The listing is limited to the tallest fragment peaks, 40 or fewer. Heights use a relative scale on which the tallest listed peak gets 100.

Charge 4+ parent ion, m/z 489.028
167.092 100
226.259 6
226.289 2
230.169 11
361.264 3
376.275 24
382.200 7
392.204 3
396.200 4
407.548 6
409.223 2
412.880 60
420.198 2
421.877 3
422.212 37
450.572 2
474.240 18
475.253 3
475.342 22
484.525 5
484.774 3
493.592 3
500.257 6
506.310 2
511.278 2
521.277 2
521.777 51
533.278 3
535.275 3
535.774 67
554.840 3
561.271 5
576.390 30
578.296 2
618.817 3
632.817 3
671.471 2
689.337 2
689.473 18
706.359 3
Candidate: (tmt)-EDSQRPGAH(cam)LTVK(tmt)
P(correct): 90%
Elemental formula: C78[13C]8H143N23[15N]2O26 | Calculated monoisotopic mass: 1952.0845 Da | Share of listed intensity explained: 50% | Cleavages seen: 11 of 12 | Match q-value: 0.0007
Fragment annotation:
167.092 100 ?
226.259 6 ?
226.289 2 ?
230.169 11 cleaved tag
361.264 3 ?
376.275 24 y1
382.200 7 ?
392.204 3 ?
396.200 4 ?
407.548 6 ?
409.223 2 ?
412.880 60 ?
420.198 2 PGAH(cam) internal
421.877 3 ?
422.212 37 b9^3
450.572 2 ?
474.240 18 b2
475.253 3 ?
475.342 22 y2
484.525 5 prec-H2O^4
484.774 3 prec-NH3^4
493.592 3 b11^3
500.257 6 b7^2
506.310 2 y7^2
511.278 2 ?
521.277 2 ?
521.777 51 ?
533.278 3 a3
535.275 3 ?
535.774 67 b8^2
554.840 3 y8^2
561.271 5 b3
576.390 30 y3
578.296 2 ?
618.817 3 ?
632.817 3 b9^2
671.471 2 y4-H2O
689.337 2 b4
689.473 18 y4
706.359 3 ?

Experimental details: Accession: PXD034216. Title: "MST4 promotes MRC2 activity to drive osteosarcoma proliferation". Organism: Homo sapiens. Sample conditions: strain: SaOS-2; material: osteosarcoma cells; tmt mix: MST4 overexpression and empty vector control, three replicates each. Protease: trypsin. Mass spectrometer: Orbitrap Fusion. Fragmentation method: HCD.